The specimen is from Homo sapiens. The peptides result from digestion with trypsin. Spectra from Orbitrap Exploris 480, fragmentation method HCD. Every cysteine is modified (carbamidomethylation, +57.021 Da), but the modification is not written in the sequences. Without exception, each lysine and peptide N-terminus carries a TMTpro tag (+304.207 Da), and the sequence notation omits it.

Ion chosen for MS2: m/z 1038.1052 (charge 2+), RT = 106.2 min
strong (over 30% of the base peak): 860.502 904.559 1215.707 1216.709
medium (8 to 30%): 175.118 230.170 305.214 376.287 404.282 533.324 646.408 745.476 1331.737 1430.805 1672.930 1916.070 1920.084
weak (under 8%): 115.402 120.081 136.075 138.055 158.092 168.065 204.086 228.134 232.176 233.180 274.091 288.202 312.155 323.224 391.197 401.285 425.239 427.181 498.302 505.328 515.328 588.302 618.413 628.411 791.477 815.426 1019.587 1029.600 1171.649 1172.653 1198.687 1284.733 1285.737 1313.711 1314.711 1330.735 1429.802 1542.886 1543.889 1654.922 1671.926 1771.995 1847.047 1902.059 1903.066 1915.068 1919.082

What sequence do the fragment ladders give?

For precursor m/z 1038.1052 and charge 2+: neutral mass 2074.196 Da.

y ladder as read from the C-terminus, with water plus a proton (19.018) as the base:
y1 175.118: +156.100 = R
y2 288.202: +113.084 = L/I
y3 401.285: +113.083 = L/I
y4 515.328: +114.043 = N
y5 628.411: +113.083 = L/I
y6 791.477: +163.066 = Y
y7 904.559: +113.082 = L/I
y8 1019.587: +115.028 = D
y10 1215.707: +196.120 = a gap that may be P + V (this step gives no order)
y11 1330.735: +115.028 = D
y12 1429.802: +99.067 = V
y13 1542.886: +113.084 = L/I
y14 1671.926: +129.040 = E
Beyond the last y ion, up to the whole peptide (MH+): 403.28 = V with the terminal +304.21

For the b series, read from the N-terminus and start from a proton (1.007):
b1 404.282: +403.275 = V with the terminal +304.21
b2 533.324: +129.042 = E
b3 646.408: +113.084 = L/I
b4 745.476: +99.068 = V
b5 860.502: +115.026 = D
b? 1171.649: +311.147 = a gap, left open
b? 1284.733: +113.084 = L/I

From these steps alone: VELVD<gap 196.120>DLYLNLLR. Each L may be isoleucine.

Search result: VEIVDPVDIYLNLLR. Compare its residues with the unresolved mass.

196.120: PV, 196.121 by calculation
Total: 2074.200 Da calculated, 2074.196 Da from the precursor.

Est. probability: 0.99
Peak annotations: [(1216.709, "y(10) isotope"), (1215.707, "y(10)"), (860.502, "b(5)"), (904.559, "y(7)"), (404.282, "b(1)"), (533.324, "b(2)"), (646.408, "b(3)"), (745.476, "b(4)"), (175.118, "y(1)"), (376.287, "a(1)"), (305.214, "whole tag"), (312.155, "internal-VDP"), (1330.735, "y(11)"), (1172.653, "b(8) isotope"), (1171.649, "b(8)"), (1429.802, "y(12)"), (618.413, "a(3)"), (1671.926, "y(14)"), (791.477, "y(6)"), (1198.687, "y(10)-NH3"), (1019.587, "y(8)"), (1542.886, "y(13)"), (136.075, "imm(Y)"), (1029.600, "precursor-NH3 2+"), (498.302, "y(4)-NH3"), (427.181, "internal-DPVD"), (505.328, "a(2)"), (425.239, "internal-IVDP"), (158.092, "y(1)-NH3"), (401.285, "y(3)"), (1285.737, "b(9) isotope"), (1314.711, "y(11)-NH3 isotope"), (588.302, "internal-PVDIY"), (1313.711, "y(11)-NH3"), (228.134, "internal-LN"), (391.197, "internal-YLN"), (1284.733, "b(9)"), (628.411, "y(5)"), (515.328, "y(4)"), (288.202, "y(2)")]